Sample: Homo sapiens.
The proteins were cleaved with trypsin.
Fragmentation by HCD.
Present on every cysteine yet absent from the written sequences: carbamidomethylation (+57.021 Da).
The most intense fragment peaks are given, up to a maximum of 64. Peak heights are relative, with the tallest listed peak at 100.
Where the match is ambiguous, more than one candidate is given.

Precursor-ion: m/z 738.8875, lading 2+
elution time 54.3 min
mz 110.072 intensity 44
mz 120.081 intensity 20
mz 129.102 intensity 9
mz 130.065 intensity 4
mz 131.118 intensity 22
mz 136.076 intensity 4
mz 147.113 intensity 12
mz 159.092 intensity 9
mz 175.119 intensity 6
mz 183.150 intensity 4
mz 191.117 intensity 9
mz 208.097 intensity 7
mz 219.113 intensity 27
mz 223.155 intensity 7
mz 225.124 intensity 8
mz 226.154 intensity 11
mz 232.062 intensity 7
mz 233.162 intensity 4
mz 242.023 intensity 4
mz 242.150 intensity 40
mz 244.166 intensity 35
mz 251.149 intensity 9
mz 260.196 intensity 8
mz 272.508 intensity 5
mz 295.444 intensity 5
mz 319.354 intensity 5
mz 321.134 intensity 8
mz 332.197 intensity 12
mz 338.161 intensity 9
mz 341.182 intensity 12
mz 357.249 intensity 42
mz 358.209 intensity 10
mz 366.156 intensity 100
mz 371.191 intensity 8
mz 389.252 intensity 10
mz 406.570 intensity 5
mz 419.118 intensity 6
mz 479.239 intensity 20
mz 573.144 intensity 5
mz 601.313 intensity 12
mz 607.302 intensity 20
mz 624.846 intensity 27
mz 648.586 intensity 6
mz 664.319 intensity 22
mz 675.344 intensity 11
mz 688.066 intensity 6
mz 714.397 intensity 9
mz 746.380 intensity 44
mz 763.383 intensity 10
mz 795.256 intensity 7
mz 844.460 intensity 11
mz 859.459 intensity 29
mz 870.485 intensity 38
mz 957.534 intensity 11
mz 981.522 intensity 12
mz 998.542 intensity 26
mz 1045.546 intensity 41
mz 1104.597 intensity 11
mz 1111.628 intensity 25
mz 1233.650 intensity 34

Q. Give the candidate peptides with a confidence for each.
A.
- (+42.01)-WHLQGVLGWNPK 0.99

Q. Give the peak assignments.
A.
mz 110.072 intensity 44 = imm H
mz 120.081 intensity 20 = ?
mz 129.102 intensity 9 = y1-H2O
mz 130.065 intensity 4 = ?
mz 131.118 intensity 22 = ?
mz 136.076 intensity 4 = ?
mz 147.113 intensity 12 = y1
mz 159.092 intensity 9 = imm W
mz 175.119 intensity 6 = ?
mz 183.150 intensity 4 = ?
mz 191.117 intensity 9 = ?
mz 208.097 intensity 7 = ?
mz 219.113 intensity 27 = ?
mz 223.155 intensity 7 = internal HL-CO
mz 225.124 intensity 8 = ?
mz 226.154 intensity 11 = y2-H2O
mz 232.062 intensity 7 = ?
mz 233.162 intensity 4 = ?
mz 242.023 intensity 4 = ?
mz 242.150 intensity 40 = internal LQ
mz 244.166 intensity 35 = y2
mz 251.149 intensity 9 = internal HL
mz 260.196 intensity 8 = ?
mz 272.508 intensity 5 = ?
mz 295.444 intensity 5 = ?
mz 319.354 intensity 5 = ?
mz 321.134 intensity 8 = ?
mz 332.197 intensity 12 = ?
mz 338.161 intensity 9 = a2
mz 341.182 intensity 12 = y3-NH3
mz 357.249 intensity 42 = ?
mz 358.209 intensity 10 = y3
mz 366.156 intensity 100 = b2
mz 371.191 intensity 8 = ?
mz 389.252 intensity 10 = ?
mz 406.570 intensity 5 = ?
mz 419.118 intensity 6 = ?
mz 479.239 intensity 20 = b3
mz 573.144 intensity 5 = ?
mz 601.313 intensity 12 = y5
mz 607.302 intensity 20 = b4
mz 624.846 intensity 27 = y11++
mz 648.586 intensity 6 = ?
mz 664.319 intensity 22 = b5
mz 675.344 intensity 11 = ?
mz 688.066 intensity 6 = ?
mz 714.397 intensity 9 = y6
mz 746.380 intensity 44 = ?
mz 763.383 intensity 10 = b6
mz 795.256 intensity 7 = ?
mz 844.460 intensity 11 = ?
mz 859.459 intensity 29 = b7-NH3
mz 870.485 intensity 38 = y8
mz 957.534 intensity 11 = ?
mz 981.522 intensity 12 = y9-NH3
mz 998.542 intensity 26 = y9
mz 1045.546 intensity 41 = ?
mz 1104.597 intensity 11 = ?
mz 1111.628 intensity 25 = y10
mz 1233.650 intensity 34 = ?

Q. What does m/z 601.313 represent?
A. Peak at m/z 601.313, assigned y5: the last 5 residues (GWNPK), charge 1+.

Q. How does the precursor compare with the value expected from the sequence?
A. By calculation the m/z is 738.8910, which means an error of -4.7 ppm.

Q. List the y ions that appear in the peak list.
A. y1, y2, y3, y5, y6, y8, y9, y10 and y11.

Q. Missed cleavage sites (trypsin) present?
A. None present.